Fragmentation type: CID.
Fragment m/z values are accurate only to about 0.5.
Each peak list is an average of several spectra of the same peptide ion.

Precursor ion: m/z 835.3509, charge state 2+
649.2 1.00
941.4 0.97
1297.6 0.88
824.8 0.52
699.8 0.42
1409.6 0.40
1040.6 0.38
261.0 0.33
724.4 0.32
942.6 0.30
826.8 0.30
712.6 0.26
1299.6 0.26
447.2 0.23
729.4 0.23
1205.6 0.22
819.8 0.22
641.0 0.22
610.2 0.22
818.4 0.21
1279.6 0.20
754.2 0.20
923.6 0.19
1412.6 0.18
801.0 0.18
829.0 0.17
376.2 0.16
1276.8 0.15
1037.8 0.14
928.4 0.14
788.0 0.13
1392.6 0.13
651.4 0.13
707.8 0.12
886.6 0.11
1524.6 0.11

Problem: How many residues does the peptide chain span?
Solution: Number of residues: 16.

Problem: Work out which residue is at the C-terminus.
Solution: Lysine, symbol K.

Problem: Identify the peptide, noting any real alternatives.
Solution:
  VGDTPC[Carbamidomethyl]VGC[Carbamidomethyl]GGYADNK, probability 99%

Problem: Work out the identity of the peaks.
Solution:
376.2	y3
447.2	y4
610.2	y5
649.2	y12²⁺
699.8	y13²⁺
724.4	y7
729.4	b7
928.4	b9-H2O
941.4	y9
942.6	y9 isotope
1040.6	y10
1205.6	b12-H2O
1279.6	y12-H2O
1297.6	y12
1409.6	b14

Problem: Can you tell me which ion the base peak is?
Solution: What appears at m/z 649.2 is y12²⁺, namely the last 12 residues (PCVGCGGYADNK), charge 2+.

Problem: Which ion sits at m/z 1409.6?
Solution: That's b14 at m/z 1409.6, in other words the first 14 residues (VGDTPCVGCGGYAD), charge 1+.

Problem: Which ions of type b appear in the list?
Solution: b7 and b14.